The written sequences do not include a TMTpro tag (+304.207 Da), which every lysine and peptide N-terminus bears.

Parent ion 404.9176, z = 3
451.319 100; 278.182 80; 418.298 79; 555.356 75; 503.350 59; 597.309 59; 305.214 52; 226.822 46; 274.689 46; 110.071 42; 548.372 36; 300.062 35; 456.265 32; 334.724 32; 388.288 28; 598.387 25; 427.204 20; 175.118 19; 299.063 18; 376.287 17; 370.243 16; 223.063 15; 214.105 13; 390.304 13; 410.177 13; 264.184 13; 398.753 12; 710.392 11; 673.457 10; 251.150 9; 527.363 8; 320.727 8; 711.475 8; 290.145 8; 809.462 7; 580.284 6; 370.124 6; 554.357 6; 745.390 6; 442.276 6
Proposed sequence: VVIGLHDR - 99%
Mods: only the fixed ones | Theoretical neutral mass: 1211.7311 Da | Precursor error: -0.1 ppm | Intensity explained: 31% | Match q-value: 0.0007 | Organism: Bdellovibrio bacteriovorus | Measured neutral mass: 1211.731 Da
Peak labels:
m/z 110.071: imm(H)
m/z 175.118: y1
m/z 214.105: y3++
m/z 290.145: y2
m/z 305.214: tag ion
m/z 376.287: a1
m/z 410.177: y3-NH3
m/z 427.204: y3
m/z 503.350: b2
m/z 580.284: y5-NH3
m/z 597.309: y5
m/z 673.457: b4
m/z 710.392: y6
m/z 809.462: y7

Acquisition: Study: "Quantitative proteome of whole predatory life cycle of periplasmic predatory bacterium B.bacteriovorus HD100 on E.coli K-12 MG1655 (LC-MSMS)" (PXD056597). organism=Bdellovibrio bacteriovorus HD100. Experimental condition: strain: HD100 and K-12 MG1655; material: cell pellet; genotype: wild type; medium: Ca/HEPES buffer. Proteins were subjected to digestion with trypsin. The mass spectrometer was Orbitrap Fusion Lumos.